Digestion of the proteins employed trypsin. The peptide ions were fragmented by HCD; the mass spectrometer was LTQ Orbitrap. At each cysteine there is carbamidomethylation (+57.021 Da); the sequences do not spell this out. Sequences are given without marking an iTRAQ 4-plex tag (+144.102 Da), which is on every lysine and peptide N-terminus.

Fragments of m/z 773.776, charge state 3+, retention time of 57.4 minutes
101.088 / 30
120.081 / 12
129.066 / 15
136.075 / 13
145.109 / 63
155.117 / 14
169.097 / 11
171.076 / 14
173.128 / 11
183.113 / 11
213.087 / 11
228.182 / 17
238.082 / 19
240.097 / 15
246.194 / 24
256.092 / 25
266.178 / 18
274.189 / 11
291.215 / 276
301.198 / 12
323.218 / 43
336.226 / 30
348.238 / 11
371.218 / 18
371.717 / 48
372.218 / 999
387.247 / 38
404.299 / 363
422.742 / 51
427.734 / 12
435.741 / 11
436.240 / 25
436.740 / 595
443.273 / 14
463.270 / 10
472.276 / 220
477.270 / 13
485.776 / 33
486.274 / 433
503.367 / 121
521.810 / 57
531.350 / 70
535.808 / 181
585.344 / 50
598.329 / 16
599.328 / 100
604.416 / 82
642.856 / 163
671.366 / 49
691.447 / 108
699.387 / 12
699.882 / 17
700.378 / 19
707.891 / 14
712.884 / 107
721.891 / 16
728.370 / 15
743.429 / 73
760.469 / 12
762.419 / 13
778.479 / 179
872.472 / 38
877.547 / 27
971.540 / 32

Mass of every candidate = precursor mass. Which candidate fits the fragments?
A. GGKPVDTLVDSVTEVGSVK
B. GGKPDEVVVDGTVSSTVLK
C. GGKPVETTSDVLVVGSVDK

Which one? B, GGKPDEVVVDGTVSSTVLK. Totals of matched b and y ions: 4 for A, 20 for B and 3 for C.

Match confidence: confident
Peak identities:
ion	m/z
cleaved tag	145.109
internal PD	213.087
b3++	266.178
y1-NH3	274.189
y1	291.215
b5++	372.218
y2	404.299
b6-H2O++	427.734
b6++	436.740
b7-H2O++	477.270
b7++	486.274
y3	503.367
b3	531.350
b8++	535.808
b9++	585.344
y4	604.416
b10++	642.856
b11++	671.366
y5	691.447
b12-H2O++	712.884
b12++	721.891
b5	743.429
y6-H2O	760.469
b13-H2O++	762.419
y6	778.479
b6	872.472
y7	877.547
b7	971.540